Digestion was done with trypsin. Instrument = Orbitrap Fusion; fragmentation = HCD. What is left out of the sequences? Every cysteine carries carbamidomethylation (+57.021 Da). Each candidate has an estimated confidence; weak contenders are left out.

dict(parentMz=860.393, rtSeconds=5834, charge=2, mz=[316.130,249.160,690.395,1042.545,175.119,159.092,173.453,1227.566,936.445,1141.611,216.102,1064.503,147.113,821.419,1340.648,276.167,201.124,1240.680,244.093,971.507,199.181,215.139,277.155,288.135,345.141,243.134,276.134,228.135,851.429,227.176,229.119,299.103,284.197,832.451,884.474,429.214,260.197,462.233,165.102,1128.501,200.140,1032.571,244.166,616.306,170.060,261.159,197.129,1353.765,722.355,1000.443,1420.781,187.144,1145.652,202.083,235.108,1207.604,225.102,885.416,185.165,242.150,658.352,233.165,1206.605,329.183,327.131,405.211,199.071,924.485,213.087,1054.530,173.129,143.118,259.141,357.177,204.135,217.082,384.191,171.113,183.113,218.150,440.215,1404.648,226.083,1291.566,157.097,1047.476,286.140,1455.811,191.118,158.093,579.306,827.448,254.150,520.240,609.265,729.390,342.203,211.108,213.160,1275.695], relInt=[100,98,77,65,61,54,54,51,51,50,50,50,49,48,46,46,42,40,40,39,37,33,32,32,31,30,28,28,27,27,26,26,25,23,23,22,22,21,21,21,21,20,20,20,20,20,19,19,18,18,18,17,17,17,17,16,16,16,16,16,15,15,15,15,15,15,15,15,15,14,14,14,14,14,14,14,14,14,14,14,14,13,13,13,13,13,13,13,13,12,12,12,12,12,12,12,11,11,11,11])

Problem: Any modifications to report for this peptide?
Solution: Modified: yes (oxidation on M9).

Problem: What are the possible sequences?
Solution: WELYQDYLM[+15.9949]GETR
Match confidence: very high

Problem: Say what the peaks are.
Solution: 316.13 b2, 175.12 y1, 159.09 immonium W, 1227.57 y10-CH4SO, 936.45 y8-CH4SO, 1064.50 y9-CH4SO, 821.42 y7-CH4SO, 1340.65 y11-CH4SO, 276.17 y2, 288.14 a2, 429.21 b3, 462.23 y4, 1128.50 y9, 722.36 y6, 1000.44 y8, 885.42 y7, 658.35 y6-CH4SO, 405.21 y3, 259.14 y2-NH3, 1404.65 y11, 1291.57 y10, 158.09 y1-NH3, 609.27 y5